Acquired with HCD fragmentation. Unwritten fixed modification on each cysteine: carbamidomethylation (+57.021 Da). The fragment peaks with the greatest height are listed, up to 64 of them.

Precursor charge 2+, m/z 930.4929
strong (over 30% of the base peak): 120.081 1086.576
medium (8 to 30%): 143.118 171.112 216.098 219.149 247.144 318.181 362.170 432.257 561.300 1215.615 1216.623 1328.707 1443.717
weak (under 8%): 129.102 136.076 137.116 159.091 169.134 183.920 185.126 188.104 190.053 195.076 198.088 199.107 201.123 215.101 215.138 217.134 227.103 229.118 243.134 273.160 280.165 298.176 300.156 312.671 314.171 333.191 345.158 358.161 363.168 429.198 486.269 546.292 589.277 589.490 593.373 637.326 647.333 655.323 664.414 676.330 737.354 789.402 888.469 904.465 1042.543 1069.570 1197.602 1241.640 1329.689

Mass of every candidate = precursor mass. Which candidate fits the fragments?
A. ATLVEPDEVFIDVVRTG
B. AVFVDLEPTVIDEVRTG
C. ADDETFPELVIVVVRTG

B: AVFVDLEPTVIDEVRTG.

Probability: 99%
Annotated peaks: 1086.576 y10 | 120.081 imm(F) | 318.181 b3 | 362.170 internal FVD | 1443.717 y13 | 171.112 b2 | 1328.707 y12 | 561.300 y5 | 1216.623 y11 13C | 1215.615 y11 | 219.149 internal VF-28 | 143.118 a2 | 432.257 y4 | 247.144 internal VF | 229.118 internal DL | 789.402 y7 | 676.330 y6 | 201.123 internal TV | 215.101 internal VD | 243.134 internal LE | 1197.602 y11-18 | 1069.570 y10-17 | 358.161 internal DLE | 298.176 internal PTV | 333.191 y3 | 888.469 y8 | 486.269 y9-18^2+ | 227.103 internal EP | 199.107 internal PT | 280.165 internal PTV-18 | 215.138 internal LE-28